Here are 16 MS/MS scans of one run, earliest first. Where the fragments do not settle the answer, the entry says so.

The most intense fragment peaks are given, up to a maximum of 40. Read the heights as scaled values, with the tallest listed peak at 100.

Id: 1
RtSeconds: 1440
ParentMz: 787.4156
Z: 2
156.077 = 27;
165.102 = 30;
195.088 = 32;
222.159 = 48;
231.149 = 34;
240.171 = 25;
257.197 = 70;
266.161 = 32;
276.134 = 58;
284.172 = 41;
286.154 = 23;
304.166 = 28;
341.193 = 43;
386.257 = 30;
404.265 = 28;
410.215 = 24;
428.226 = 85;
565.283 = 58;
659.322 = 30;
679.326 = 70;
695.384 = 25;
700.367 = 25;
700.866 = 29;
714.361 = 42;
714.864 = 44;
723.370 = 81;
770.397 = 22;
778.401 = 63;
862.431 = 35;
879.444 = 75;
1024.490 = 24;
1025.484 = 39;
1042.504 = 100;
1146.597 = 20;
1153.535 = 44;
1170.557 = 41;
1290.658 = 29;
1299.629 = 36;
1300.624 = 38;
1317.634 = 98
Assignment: KKFQYTVNHSGHK
Estimated confidence: 0.99
Matched intensity: 83%; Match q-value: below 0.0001; Stretches of unproven order: none
Peak annotations: y2 (284.172), y3 (341.193), y4 (428.226), y5 (565.283), y6 (679.326), y7 (778.401), y8 (879.444), y9 (1042.504), y10 (1170.557), y11 (1317.634), y11++ (659.322), y12++ (723.370), b2 (257.197), b3 (404.265), b5 (695.384), b9 (1146.597), b11 (1290.658), b12++ (714.361), y2-H2O (266.161), y4-H2O (410.215), y9-H2O (1024.490), y9-NH3 (1025.484), y10-NH3 (1153.535), y11-H2O (1299.629), b2-NH3 (240.171), b3-H2O (386.257), GH internal (195.088), FQ internal (276.134), b12++ M+1 (714.864), y11-H2O M+1 (1300.624)

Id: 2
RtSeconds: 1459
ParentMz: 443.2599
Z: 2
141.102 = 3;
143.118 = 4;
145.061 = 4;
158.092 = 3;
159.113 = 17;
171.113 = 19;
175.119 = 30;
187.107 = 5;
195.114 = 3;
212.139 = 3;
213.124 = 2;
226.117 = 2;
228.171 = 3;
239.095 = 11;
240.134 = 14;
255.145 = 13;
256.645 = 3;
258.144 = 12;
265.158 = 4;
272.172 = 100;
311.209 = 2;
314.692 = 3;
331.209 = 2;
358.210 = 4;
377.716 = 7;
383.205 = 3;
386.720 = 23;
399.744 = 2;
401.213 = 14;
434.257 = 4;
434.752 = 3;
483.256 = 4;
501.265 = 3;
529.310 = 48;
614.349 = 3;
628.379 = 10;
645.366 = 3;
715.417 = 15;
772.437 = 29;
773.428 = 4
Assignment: LGSVKEPR
Estimated confidence: 0.99
Matched intensity: 90%; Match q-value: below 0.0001; From protein: Serpin B7 (SERPINB7, A0A9L0RQL7); Stretches of unproven order: none
Peak annotations: y1 (175.119), y2 (272.172), y3 (401.213), y4 (529.310), y4++ (265.158), y5 (628.379), y5++ (314.692), y6 (715.417), y6++ (358.210), y7 (772.437), y7++ (386.720), b2 (171.113), b3 (258.144), b6 (614.349), y1-NH3 (158.092), y2-NH3 (255.145), y3-H2O (383.205), y4-NH3++ (256.645), y7-H2O++ (377.716), b3-H2O (240.134), a2 (143.118), precursor-H2O++ (434.257), precursor-NH3++ (434.752), GS internal (145.061), SV-CO internal (159.113), SV internal (187.107), VK internal (228.171)

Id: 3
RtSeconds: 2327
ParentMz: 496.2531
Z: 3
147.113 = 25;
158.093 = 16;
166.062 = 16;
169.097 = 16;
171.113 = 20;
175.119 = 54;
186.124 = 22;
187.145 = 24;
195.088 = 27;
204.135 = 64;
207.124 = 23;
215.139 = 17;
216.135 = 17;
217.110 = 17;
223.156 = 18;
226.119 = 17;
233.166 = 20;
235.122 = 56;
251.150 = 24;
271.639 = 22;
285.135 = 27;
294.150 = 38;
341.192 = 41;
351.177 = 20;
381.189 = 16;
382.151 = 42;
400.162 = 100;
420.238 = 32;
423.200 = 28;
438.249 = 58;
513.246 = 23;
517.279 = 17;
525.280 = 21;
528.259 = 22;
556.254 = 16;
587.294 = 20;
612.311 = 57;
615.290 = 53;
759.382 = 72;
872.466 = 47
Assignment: SKDFHLFSSPHGK
Estimated confidence: 0.99
Matched intensity: 53%; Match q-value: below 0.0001; Stretches of unproven order: S1-K2, D3-H5
Peak annotations: y1 (147.113), y2 (204.135), y3 (341.192), y4 (438.249), y5 (525.280), y6 (612.311), y7 (759.382), y8 (872.466), b2 (216.135), b5 (615.290), y2-H2O (186.124), y4-H2O (420.238), a5 (587.294), DFH internal (400.162), DFHL internal (513.246), KDFH internal (528.259)

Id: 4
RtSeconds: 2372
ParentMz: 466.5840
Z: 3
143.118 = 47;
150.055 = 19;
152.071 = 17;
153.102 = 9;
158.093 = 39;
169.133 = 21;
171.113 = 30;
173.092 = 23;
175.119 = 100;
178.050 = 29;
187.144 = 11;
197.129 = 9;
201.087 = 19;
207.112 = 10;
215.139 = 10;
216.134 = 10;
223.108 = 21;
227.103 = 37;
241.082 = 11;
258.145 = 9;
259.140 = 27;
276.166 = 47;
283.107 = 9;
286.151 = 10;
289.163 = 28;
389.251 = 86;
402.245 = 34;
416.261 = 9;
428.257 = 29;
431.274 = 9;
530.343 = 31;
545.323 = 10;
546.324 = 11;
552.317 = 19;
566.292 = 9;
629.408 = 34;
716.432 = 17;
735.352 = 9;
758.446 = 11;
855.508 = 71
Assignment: VAEENPEVKLGGR
Estimated confidence: 0.99
Matched intensity: 55%; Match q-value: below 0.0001; From protein: Beta-1,4-galactosyltransferase (B4GALT1, A0A3Q2HJJ4); Stretches of unproven order: V1-A2, E3-N5
Peak annotations: y1 (175.119), y3 (289.163), y4 (402.245), y5 (530.343), y6 (629.408), y7 (758.446), y8 (855.508), y8++ (428.257), b2 (171.113), y1-NH3 (158.093), b2-H2O (153.102), a2 (143.118), AE-CO internal (173.092), AE internal (201.087), PE internal (227.103)

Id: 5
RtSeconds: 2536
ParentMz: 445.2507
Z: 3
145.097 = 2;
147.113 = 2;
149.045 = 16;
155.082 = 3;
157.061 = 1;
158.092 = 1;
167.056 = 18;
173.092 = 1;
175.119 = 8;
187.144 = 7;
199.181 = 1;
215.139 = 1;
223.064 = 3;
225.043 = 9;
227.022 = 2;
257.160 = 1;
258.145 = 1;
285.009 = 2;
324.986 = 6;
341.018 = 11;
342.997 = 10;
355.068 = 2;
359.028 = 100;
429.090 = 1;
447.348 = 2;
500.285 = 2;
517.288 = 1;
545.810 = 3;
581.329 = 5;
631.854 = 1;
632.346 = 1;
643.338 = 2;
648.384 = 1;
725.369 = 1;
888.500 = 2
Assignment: ATAGQTRNFLVR
Estimated confidence: 0.90
Matched intensity: 13%; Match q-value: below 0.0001; From protein: C4a anaphylatoxin (LOC100059239, A0A9L0R7H5); Stretches of unproven order: G4-R7, N8-V11
Peak annotations: y1 (175.119), y5 (648.384), y9++ (545.810), y10++ (581.329), y11++ (631.854), b2 (173.092), y1-NH3 (158.092), y2-NH3 (257.160), y7-NH3 (888.500), b2-H2O (155.082), a2 (145.097)

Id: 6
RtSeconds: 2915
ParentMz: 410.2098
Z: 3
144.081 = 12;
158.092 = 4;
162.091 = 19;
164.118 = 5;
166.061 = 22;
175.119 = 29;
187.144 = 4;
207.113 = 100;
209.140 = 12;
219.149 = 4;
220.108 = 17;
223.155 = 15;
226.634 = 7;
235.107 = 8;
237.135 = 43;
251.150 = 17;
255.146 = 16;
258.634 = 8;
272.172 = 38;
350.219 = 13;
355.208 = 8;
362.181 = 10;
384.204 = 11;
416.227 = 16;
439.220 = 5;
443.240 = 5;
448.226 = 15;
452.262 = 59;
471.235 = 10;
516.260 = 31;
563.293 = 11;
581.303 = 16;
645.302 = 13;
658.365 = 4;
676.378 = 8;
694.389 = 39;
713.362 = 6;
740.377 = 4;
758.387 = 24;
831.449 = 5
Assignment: SFVHLEPM[Oxidation]PR
Estimated confidence: 0.99
Matched intensity: 83%; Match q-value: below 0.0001; From protein: Alpha-2-macroglobulin (A2M, F6RI47); Stretches of unproven order: S1-F2, P7-M8
Peak annotations: y1 (175.119), y2 (272.172), y4 (516.260), y4++ (258.634), y5 (645.302), y6 (758.387), y7++ (448.226), b2 (235.107), b4 (471.235), b6 (713.362), y1-NH3 (158.092), y2-NH3 (255.146), y3-CH4SO (355.208), y4-CH4SO (452.262), y4-CH4SO++ (226.634), y5-CH4SO (581.303), y6-CH4SO (694.389), y6-H2O (740.377), y7-CH4SO (831.449), y7-CH4SO++ (416.227), y7-H2O++ (439.220), a2 (207.113), a4 (443.240), VH-CO internal (209.140), HL-CO internal (223.155), VH internal (237.135), HL internal (251.150), VHL internal (350.219), FVH internal (384.204)

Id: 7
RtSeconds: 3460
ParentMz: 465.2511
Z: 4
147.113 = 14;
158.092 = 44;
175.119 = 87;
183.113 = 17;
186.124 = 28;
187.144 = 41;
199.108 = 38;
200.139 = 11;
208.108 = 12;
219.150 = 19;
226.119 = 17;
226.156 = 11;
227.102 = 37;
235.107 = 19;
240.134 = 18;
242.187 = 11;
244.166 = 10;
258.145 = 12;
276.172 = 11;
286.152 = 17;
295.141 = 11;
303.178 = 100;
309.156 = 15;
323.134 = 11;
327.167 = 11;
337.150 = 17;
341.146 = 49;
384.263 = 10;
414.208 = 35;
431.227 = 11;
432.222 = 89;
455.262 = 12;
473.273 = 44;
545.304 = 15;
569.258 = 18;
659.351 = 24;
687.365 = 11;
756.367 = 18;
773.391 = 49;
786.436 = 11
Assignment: LKPENLDFKNNLEGAR
Estimated confidence: 0.90
Matched intensity: 64%; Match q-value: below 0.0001; From protein: Serpin B7 (SERPINB7, A0A9L0RQL7); Stretches of unproven order: L1-K2, P3-K9, G14-A15
Peak annotations: y1 (175.119), y3 (303.178), y4 (432.222), y5 (545.304), y6 (659.351), y7 (773.391), b2 (242.187), y1-NH3 (158.092), y3-NH3 (286.152), y4-H2O (414.208), y7-NH3 (756.367), PE-CO internal (199.108), KP internal (226.156), PE internal (227.102), FK internal (276.172), PEN-H2O internal (323.134), PEN internal (341.146), PENLD internal (569.258)
Probably co-isolated: NTKSPLFVGKVVDPTQK, 4+, precursor 465.27. Ions: y1 (147.113), b4 (431.227), y4 (473.273), y6 (687.365), y7 (786.436)

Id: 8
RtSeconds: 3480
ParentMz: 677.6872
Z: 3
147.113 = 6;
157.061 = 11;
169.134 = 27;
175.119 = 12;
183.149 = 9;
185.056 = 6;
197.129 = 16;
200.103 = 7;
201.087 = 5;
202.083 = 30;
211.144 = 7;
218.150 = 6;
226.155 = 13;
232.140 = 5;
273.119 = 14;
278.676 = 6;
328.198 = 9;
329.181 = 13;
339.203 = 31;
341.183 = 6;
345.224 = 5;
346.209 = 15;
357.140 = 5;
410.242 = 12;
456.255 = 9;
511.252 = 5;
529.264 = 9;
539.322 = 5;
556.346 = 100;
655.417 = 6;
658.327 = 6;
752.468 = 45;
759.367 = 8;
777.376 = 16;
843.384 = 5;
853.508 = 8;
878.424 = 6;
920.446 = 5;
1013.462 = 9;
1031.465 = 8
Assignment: SNAETPKDSTFTPVPIQAK
Estimated confidence: 0.99
Matched intensity: 82%; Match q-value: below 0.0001; From protein: Angiotensinogen (AGT, F6W4R2); Stretches of unproven order: S1-N2, E4-D8, S9-T10, P15-I16
Peak annotations: y1 (147.113), y2 (218.150), y3 (346.209), y5 (556.346), y5++ (278.676), y6 (655.417), y7 (752.468), y8 (853.508), b2 (202.083), b3 (273.119), b8 (843.384), b10 (1031.465), y3-H2O (328.198), y3-NH3 (329.181), y5-NH3 (539.322), b2-NH3 (185.056), b10-H2O (1013.462), PV-CO internal (169.134), PI-CO internal (183.149), PV internal (197.129), QA internal (200.103), AE internal (201.087), PI internal (211.144), PK internal (226.155), PIQ internal (339.203), PKD internal (341.183), PIQA internal (410.242), PKDST internal (529.264)

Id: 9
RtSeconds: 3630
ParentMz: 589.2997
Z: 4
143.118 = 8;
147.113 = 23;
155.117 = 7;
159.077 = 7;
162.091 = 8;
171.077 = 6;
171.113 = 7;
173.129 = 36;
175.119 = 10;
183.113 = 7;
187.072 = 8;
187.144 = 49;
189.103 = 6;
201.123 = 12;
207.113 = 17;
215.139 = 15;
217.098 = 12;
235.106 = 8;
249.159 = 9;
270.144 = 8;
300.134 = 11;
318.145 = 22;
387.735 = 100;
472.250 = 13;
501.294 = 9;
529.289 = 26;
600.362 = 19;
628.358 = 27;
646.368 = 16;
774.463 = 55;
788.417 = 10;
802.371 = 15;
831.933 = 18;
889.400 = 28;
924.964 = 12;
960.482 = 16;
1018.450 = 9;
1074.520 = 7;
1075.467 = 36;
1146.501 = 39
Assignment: FSTVAGESGSADTVRDPRGFAVK
Estimated confidence: 0.90
Matched intensity: 48%; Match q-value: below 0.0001; Stretches of unproven order: F1-S2, T3-V4, G6-E7, G9-D16, P17-V22
Peak annotations: y1 (147.113), y7 (774.463), y7++ (387.735), y15++ (788.417), y16++ (831.933), y18++ (924.964), y19++ (960.482), b2 (235.106), b2-H2O (217.098), b3-H2O (318.145), a2 (207.113), DTVR internal (472.250), PRGFA internal (529.289), PRGFAV internal (628.358)

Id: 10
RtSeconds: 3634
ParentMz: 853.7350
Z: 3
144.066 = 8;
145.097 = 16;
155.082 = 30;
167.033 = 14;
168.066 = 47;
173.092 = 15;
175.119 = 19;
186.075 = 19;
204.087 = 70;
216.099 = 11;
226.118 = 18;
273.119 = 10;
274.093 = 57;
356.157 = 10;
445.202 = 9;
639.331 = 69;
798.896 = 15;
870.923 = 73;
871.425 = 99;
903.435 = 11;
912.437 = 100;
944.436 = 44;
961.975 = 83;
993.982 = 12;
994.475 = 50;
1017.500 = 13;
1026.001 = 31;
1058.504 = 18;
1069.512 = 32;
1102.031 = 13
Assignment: ATANSQVM[Oxidation]GSANSTLRAEDMYVAR
Estimated confidence: 0.90
Matched intensity: 62%; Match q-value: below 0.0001; From protein: G protein-coupled receptor class C group 5 member C (GPRC5C, A0A9L0RWM3); Stretches of unproven order: A1-T2, A3-S5, G9-S10, A11-E18, M20-A23
Peak annotations: y1 (175.119), y5 (639.331), y14++ (798.896), y16++ (870.923), y17++ (944.436), y18++ (993.982), b2 (173.092), b5 (445.202), b18++ (903.435), y17-CH4SO++ (912.437), y18-CH4SO++ (961.975), b2-H2O (155.082), b3-H2O (226.118), a2 (145.097), GSA internal (216.099), ANS internal (273.119), y16++ M+1 (871.425)

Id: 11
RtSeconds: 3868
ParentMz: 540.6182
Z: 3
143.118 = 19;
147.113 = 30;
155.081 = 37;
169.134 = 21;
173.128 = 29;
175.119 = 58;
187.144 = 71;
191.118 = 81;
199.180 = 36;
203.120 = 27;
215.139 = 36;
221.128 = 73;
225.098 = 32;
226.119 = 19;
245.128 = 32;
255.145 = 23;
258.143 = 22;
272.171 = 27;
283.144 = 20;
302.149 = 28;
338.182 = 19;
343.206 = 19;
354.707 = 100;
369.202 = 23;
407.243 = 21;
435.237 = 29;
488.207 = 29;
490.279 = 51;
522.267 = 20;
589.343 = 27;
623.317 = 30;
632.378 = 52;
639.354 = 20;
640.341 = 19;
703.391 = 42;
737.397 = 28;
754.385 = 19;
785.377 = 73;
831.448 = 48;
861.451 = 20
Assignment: ISKFYPVPSLHSTGS
Estimated confidence: 0.60
Peak annotations: y5 (488.207), y8 (785.377), b5 (639.354), a2 (173.128)

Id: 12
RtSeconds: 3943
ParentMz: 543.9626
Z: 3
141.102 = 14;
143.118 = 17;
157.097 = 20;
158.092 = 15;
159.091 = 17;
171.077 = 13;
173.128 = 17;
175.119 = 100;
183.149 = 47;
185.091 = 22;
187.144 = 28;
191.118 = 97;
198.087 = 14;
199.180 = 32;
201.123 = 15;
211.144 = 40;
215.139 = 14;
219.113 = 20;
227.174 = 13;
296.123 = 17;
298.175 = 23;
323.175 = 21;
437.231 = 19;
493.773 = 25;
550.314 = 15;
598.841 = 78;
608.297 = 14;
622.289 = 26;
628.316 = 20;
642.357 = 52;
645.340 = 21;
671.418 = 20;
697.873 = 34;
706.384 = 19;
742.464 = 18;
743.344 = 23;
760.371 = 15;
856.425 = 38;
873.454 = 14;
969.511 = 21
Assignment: AFQSPLILDENRAR
Estimated confidence: 0.99
Matched intensity: 78%; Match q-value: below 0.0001; From protein: UDP-N-acetylhexosamine pyrophosphorylase-like protein 1 (UAP1L1, A0A3Q2GW03); Stretches of unproven order: A1-F2, E10-A13
Peak annotations: y1 (175.119), y5 (645.340), y5++ (323.175), y6 (760.371), y7 (873.454), y7++ (437.231), y8++ (493.773), y9++ (550.314), y10++ (598.841), y11++ (642.357), y12++ (706.384), b2 (219.113), y1-NH3 (158.092), y5-NH3 (628.316), y6-NH3 (743.344), y7-NH3 (856.425), y8-NH3 (969.511), y12-NH3++ (697.873), a2 (191.118), SP-CO internal (157.097), PL-CO internal (183.149), SP internal (185.091), LI-CO internal (199.180), PL internal (211.144), LI internal (227.174), SPL internal (298.175)

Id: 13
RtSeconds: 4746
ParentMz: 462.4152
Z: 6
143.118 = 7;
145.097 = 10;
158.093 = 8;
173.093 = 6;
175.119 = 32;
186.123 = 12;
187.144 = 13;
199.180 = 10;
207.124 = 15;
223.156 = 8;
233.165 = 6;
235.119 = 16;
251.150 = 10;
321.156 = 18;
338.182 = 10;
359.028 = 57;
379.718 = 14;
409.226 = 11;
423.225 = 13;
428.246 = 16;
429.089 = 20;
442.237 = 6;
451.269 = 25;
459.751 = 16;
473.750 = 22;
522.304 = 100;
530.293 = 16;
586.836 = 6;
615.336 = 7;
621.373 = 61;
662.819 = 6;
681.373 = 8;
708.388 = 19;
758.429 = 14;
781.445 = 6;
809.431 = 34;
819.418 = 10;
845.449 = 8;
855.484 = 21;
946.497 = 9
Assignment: ATLRYFQHLLGKQEDNPHVALYR
Estimated confidence: 0.90
Matched intensity: 58%; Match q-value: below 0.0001; From protein: Hypoxia up-regulated protein 1 (HYOU1, A0A9L0R567); Stretches of unproven order: A1-T2, L3-N16
Peak annotations: y1 (175.119), y2 (338.182), y3 (451.269), y4 (522.304), y5 (621.373), y6 (758.429), y6++ (379.718), y7 (855.484), y7++ (428.246), b2 (173.093), y1-NH3 (158.093), y2-NH3 (321.156), y11-NH3++ (662.819), a2 (145.097), GK internal (186.123), PH-CO internal (207.124), HL-CO internal (223.156), PH internal (235.119), HL internal (251.150), PHVALY internal (681.373)

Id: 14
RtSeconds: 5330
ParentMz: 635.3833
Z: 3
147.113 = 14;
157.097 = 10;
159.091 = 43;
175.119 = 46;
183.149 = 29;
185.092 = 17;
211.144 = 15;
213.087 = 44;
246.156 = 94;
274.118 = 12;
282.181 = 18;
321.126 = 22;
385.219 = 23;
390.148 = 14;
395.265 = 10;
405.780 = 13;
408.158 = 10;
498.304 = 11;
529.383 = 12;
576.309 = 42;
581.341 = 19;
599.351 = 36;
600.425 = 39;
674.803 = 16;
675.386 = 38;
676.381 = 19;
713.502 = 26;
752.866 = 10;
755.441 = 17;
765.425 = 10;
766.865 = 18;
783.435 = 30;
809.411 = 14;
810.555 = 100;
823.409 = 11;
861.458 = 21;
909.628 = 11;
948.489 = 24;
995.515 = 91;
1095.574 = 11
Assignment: RLDLTPSPDVPLAILKR
Estimated confidence: 0.99
Matched intensity: 59%; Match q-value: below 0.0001; From protein: Legumain (LGMN, F6QSX9); Stretches of unproven order: R1-D3, P6-S7, P8-D9, I14-K16
Peak annotations: y1 (175.119), y4 (529.383), y5 (600.425), y6 (713.502), y7 (810.555), y7++ (405.780), y8 (909.628), b3 (385.219), b4 (498.304), b5 (599.351), b7 (783.435), b9 (995.515), b5-H2O (581.341), b7-H2O (765.425), a7 (755.441), PS-CO internal (157.097), PL-CO internal (183.149), PS internal (185.092), PL internal (211.144), PD internal (213.087), PLA internal (282.181), PLAI internal (395.265)

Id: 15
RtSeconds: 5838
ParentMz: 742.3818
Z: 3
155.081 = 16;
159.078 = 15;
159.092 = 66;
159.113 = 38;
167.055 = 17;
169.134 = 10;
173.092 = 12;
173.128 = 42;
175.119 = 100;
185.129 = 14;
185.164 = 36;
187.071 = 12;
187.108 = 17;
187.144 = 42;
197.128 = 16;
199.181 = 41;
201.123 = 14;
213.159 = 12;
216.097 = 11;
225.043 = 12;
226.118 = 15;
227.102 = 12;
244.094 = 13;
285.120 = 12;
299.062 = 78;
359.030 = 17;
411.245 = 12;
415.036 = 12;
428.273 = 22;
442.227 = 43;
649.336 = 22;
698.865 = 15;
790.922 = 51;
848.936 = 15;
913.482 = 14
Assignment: VSNTQDALVSIVDYYEPRR
Estimated confidence: 0.90
Matched intensity: 36%; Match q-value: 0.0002; From protein: CD109 antigen (CD109, A0A3Q2H3X2); Stretches of unproven order: V1-S2, N3-D6, A7-L8, S10-D13, Y14-E16, P17-R18
Peak annotations: y1 (175.119), y3 (428.273), y6++ (442.227), y10++ (649.336), y11++ (698.865), y13++ (790.922), b2 (187.108), y3-NH3 (411.245), a2 (159.113)

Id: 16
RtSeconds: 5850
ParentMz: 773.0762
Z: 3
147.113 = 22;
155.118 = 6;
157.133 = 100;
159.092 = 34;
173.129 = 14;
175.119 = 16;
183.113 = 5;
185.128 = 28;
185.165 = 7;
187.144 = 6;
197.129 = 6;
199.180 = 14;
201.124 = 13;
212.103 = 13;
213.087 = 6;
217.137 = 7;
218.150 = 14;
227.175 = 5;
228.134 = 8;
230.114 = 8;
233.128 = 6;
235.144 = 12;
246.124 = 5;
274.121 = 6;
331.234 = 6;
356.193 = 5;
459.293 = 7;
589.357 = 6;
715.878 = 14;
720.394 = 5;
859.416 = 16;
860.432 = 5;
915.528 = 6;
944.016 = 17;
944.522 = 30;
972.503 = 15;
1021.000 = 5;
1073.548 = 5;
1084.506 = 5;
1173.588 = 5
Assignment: AIMDPNFRASWITQQVQLAK
Estimated confidence: 0.90
Matched intensity: 64%; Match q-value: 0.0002; From protein: Di-N-acetylchitobiase (CTBS, F6TSN2); Stretches of unproven order: A1-I2, M3-D4, P5-I12, T13-V16
Peak annotations: y1 (147.113), y2 (218.150), y3 (331.234), y4 (459.293), y8 (915.528), y16++ (944.016), b2 (185.128), y2-NH3 (201.124), a2 (157.133), PN internal (212.103), DP internal (213.087), QV internal (228.134), TQ internal (230.114), SW-CO internal (246.124), SW internal (274.121), QQV internal (356.193), imm W (159.092), y16++ M+1 (944.522)

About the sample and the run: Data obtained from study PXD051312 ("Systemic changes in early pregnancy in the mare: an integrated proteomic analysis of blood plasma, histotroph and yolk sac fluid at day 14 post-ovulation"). This one is from Equus caballus. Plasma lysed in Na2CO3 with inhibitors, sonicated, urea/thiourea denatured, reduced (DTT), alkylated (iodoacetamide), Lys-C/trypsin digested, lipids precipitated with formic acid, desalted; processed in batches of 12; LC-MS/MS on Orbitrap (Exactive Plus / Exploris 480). Digestion enzyme: trypsin. The method of fragmentation was HCD.